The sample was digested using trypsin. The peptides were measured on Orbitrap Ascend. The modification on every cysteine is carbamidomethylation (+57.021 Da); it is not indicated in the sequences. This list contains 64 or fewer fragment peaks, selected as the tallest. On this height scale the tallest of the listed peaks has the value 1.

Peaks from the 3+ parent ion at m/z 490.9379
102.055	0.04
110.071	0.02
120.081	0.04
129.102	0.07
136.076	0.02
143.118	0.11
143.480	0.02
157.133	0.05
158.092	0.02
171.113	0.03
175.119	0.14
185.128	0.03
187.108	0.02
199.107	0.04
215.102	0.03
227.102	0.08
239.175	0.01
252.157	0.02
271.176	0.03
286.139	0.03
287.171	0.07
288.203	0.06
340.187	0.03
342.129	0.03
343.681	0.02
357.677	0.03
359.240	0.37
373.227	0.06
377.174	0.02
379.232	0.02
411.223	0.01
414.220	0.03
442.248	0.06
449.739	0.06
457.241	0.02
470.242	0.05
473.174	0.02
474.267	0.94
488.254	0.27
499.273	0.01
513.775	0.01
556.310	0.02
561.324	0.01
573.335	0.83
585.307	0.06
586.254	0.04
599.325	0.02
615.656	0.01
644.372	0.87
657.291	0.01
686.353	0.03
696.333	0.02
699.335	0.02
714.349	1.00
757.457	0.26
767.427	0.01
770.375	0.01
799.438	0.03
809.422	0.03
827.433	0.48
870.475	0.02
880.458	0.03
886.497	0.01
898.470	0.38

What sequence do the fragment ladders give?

Precursor (3+) at m/z 490.9379: neutral mass 1469.792 Da.

Reading from the C-terminal end, the y series starts at water plus a proton (19.018):
y1 175.119: +156.101 = R
y2 288.203: +113.084 = L/I
y3 359.240: +71.037 = A
y4 474.267: +115.027 = D
y5 573.335: +99.068 = V
y6 644.372: +71.037 = A
y7 757.457: +113.085 = L/I
y8 886.497: +129.040 = E
Mass difference, last y ion to MH+: 584.30 = a stretch of undetermined residues

b series from the N-terminal end, starting value H+ (1.007):
b(n) 373.227: +372.220 = a stretch of undetermined residues
b(n) 488.254: +115.027 = D
b(n) 585.307: +97.053 = P
b(n) 714.349: +129.042 = E
b(n) 827.433: +113.084 = L/I
b(n) 898.470: +71.037 = A

Putting the steps together: <gap 372.220>DPELAVDALR. This is not a full sequence. L is written for L/I.

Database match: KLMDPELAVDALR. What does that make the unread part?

Gap 372.220 -> KLM (372.220)
Calculated mass 1469.791 Da; observed 1469.792 Da.

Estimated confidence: confident, 99%
Interpreted peaks: 175.119 (y1 +R), 288.203 (y2 +L), 359.240 (y3 +A), 474.267 (y4 +D), 573.335 (y5 +V), 287.171 (y5^2), 644.372 (y6 +A), 757.457 (y7 +L), 379.232 (y7^2), 886.497 (y8 +E), 373.227 (b3 +KLM), 488.254 (b4 +D), 585.307 (b5 +P), 714.349 (b6 +E), 357.677 (b6^2), 827.433 (b7 +L), 414.220 (b7^2), 898.470 (b8 +A), 449.739 (b8^2), 499.273 (b9^2 +V), 158.092 (y1-17), 271.176 (y2-17), 457.241 (y4-17), 556.310 (y5-17), 470.242 (b4-18), 696.333 (b6-18), 809.422 (b7-18), 880.458 (b8-18), 686.353 (a6), 799.438 (a7), 870.475 (a8), 143.118 (internal-AV-28), 157.133 (internal-LA-28), 171.113 (internal-AV), 185.128 (internal-LA), 187.108 (internal-VD-28), 199.107 (internal-PE-28), 215.102 (internal-VD), 227.102 (internal-PE), 286.139 (internal-AVD), 340.187 (internal-PEL), 342.129 (internal-DPE), 411.223 (internal-PELA), 473.174 (internal-MDPE), 102.055 (Imm-E)